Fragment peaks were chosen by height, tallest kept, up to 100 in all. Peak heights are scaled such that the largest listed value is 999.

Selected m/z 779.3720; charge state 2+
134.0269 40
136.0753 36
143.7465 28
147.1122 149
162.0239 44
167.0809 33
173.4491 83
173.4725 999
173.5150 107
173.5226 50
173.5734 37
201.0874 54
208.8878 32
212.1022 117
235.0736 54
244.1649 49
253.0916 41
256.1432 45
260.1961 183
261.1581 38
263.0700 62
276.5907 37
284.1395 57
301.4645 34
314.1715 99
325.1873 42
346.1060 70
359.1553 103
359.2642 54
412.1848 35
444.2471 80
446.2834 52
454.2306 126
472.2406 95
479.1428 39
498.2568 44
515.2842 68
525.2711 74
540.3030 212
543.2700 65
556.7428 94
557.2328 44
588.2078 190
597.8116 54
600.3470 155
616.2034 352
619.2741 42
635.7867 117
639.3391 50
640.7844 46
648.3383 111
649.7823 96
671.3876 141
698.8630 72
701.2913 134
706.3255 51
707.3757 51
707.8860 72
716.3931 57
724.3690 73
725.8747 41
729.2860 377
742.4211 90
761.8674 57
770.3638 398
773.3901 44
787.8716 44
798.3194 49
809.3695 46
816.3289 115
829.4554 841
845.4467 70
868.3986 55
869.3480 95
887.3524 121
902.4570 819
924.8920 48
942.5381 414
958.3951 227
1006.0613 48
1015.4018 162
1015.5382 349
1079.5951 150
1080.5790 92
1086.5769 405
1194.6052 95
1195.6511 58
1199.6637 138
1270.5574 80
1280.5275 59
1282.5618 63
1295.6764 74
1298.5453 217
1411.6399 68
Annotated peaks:
mz,ion
147.1122,y1
260.1961,y2
446.2834,y3
600.3470,y5
671.3876,y6
742.4211,y7
829.4554,y8
942.5381,y9
1079.5951,y10
540.3030,y10++
1194.6052,y11
597.8116,y11++
1295.6764,y12
648.3383,y12++
698.8630,y13++
263.0700,b2
479.1428,b4
616.2034,b5
729.2860,b6
816.3289,b7
887.3524,b8
958.3951,b9
1015.4018,b10
556.7428,b11++
1298.5453,b12
649.7823,b12++
1411.6399,b13
706.3255,b13++
639.3391,y12-H2O++
346.1060,b3-H2O
798.3194,b7-H2O
869.3480,b8-H2O
1280.5275,b12-H2O
134.0269,a1
235.0736,a2
588.2078,a5
701.2913,a6
1270.5574,a12
770.3638,parent-H2O++
253.0916,internal DH
256.1432,internal PW-CO
284.1395,internal PW
Top hit: C(+58.01)TTDHISAAGPWLK
Probability: 0.99
PTMs: carboxymethylation on C1; Chemical formula: C68H104N18O22S; Bonds covered: 13 of 13; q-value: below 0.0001; Neutral mass: 1556.729 Da; Residues whose order the peaks leave open: none
Another precursor seems to contribute: ASAELALGENNEVLK, charge 2, m/z 779.41; its peaks: b4 359.1553, y3 359.2642, b5 472.2406, y6 716.3931, y8 902.4570, y9 1015.5382, y10 1086.5769, y11 1199.6637

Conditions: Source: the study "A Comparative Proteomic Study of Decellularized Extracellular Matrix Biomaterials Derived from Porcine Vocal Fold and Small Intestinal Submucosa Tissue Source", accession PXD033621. Sample: Sus scrofa. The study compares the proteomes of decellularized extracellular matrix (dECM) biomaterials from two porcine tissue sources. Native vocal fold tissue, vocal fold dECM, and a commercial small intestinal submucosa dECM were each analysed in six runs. Experimental condition: material: vocal fold; treatment: native (not decellularized). The peptides result from digestion with trypsin. Data acquired on Orbitrap Fusion.